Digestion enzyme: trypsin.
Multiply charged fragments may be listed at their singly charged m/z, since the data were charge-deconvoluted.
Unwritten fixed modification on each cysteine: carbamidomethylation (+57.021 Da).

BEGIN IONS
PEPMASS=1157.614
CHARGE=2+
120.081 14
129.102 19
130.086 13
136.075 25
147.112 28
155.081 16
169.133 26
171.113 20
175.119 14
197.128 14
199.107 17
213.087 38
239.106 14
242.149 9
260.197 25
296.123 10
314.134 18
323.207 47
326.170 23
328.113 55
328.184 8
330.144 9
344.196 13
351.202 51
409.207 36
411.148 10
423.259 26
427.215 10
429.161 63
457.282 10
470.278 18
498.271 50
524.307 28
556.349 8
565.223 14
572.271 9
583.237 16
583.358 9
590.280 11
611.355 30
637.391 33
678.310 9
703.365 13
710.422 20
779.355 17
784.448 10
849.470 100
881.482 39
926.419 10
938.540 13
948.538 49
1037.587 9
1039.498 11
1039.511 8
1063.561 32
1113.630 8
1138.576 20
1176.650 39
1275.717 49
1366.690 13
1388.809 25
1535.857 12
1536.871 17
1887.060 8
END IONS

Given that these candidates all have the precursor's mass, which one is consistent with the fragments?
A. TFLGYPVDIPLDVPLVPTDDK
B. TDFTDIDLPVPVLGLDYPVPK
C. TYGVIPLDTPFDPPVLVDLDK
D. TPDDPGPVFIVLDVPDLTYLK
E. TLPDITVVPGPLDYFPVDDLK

Answer: D

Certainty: 99%
Matched peaks:
immonium F 120.081
y1-18 129.102
y1-17 130.086
immonium Y 136.075
y1 147.112
PG internal 155.081
PV-28 internal 169.133
a2 171.113
PV internal 197.128
b2 199.107
PD internal 213.087
y2 260.197
b3-18 296.123
b3 314.134
PDL internal 326.170
PDD internal 328.113
VLD internal 328.184
PVF internal 344.196
PGPV internal 351.202
b4-18 411.148
y3 423.259
PDLT internal 427.215
b4 429.161
PVFI internal 457.282
PGPVF internal 498.271
y4 524.307
PVFIV internal 556.349
b6-18 565.223
b6 583.237
PDLTY internal 590.280
PGPVFI internal 611.355
y5 637.391
PDLTYL internal 703.365
b8 779.355
y7 849.470
b9 926.419
y8 948.538
b10 1039.511
y9 1063.561
b11 1138.576
y10 1176.650
y11 1275.717
b13 1366.690
y12 1388.809
y13 1535.857
y13 isotope 1536.871